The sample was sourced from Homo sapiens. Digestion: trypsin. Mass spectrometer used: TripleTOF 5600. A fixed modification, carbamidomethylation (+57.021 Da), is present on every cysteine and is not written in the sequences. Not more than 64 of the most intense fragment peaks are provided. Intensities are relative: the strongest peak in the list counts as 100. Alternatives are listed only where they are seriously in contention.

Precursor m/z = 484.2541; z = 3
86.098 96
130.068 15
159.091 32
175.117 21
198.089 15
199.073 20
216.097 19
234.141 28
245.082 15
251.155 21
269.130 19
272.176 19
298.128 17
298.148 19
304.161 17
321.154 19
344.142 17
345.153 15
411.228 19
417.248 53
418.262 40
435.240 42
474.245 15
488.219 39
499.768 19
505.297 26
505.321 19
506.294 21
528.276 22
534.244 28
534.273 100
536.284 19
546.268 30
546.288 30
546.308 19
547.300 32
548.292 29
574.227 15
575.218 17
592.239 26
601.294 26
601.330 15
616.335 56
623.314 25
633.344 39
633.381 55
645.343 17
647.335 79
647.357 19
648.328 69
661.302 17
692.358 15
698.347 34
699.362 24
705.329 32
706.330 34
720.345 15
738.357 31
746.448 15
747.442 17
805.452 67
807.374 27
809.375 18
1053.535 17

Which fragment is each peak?
234.141: y2
418.262: y4
505.297: y5
746.448: y7
216.097: b2
592.239: b5
705.329: b6
616.335: y6-NH3
198.089: b2-H2O
199.073: b2-NH3
574.227: b5-H2O
575.218: b5-NH3
86.098: immonium L/I

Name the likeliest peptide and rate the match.
SQNFDILQSAISK (firm, 98%)

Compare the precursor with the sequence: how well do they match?
The calculated m/z equals 484.2561; accordingly, the error equals -4.1 ppm.